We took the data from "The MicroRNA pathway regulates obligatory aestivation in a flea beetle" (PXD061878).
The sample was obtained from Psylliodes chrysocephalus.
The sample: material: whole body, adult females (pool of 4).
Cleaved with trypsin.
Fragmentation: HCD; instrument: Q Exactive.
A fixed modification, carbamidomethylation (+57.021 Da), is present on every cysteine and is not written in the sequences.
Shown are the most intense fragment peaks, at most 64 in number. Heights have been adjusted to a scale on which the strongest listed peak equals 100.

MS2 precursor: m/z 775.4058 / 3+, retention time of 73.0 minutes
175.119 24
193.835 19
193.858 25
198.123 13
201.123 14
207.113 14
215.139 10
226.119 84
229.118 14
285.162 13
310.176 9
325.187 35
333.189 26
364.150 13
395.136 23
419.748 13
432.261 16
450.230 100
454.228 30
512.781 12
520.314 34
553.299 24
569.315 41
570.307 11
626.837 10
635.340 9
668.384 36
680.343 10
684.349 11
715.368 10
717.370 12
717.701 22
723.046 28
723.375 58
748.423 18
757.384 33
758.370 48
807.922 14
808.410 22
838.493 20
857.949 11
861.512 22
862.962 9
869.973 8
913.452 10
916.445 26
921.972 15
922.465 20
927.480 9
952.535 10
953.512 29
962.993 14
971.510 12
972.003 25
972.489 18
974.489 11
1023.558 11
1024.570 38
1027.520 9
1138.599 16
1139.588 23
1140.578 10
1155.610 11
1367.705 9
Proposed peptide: GVPQVEVTFDIDAN(deam)GIVHVSAR (very likely)
Error: +6.3 ppm
Bonds covered: 16 of 21
Precursor neutral mass: 2323.196 Da
Order not fixed by the main ion series: G1-V2, P3-Q4, T8-F9, G15-I16, S20-A21
Fragment ions:
175.119 24 y1
193.835 19 unknown
193.858 25 unknown
198.123 13 unknown
201.123 14 unknown
207.113 14 unknown
215.139 10 unknown
226.119 84 unknown
229.118 14 unknown
285.162 13 y5²⁺
310.176 9 unknown
325.187 35 internal VPQ
333.189 26 y3
364.150 13 internal TFD
395.136 23 unknown
419.748 13 y8²⁺
432.261 16 y4
450.230 100 unknown
454.228 30 internal PQVE
512.781 12 y10²⁺
520.314 34 unknown
553.299 24 internal PQVEV
569.315 41 y5
570.307 11 unknown
626.837 10 y12²⁺
635.340 9 unknown
668.384 36 y6
680.343 10 unknown
684.349 11 y13²⁺
715.368 10 unknown
717.370 12 unknown
717.701 22 unknown
723.046 28 unknown
723.375 58 y20³⁺
748.423 18 unknown
757.384 33 unknown
758.370 48 unknown
807.922 14 unknown
808.410 22 y15²⁺
838.493 20 y8
857.949 11 y16²⁺
861.512 22 unknown
862.962 9 unknown
869.973 8 unknown
913.452 10 y17-H2O²⁺
916.445 26 unknown
921.972 15 unknown
922.465 20 y17²⁺
927.480 9 unknown
952.535 10 unknown
953.512 29 y9
962.993 14 y18-H2O²⁺
971.510 12 unknown
972.003 25 y18²⁺
972.489 18 unknown
974.489 11 unknown
1023.558 11 unknown
1024.570 38 unknown
1027.520 9 y19-NH3²⁺
1138.599 16 unknown
1139.588 23 y11
1140.578 10 unknown
1155.610 11 unknown
1367.705 9 y13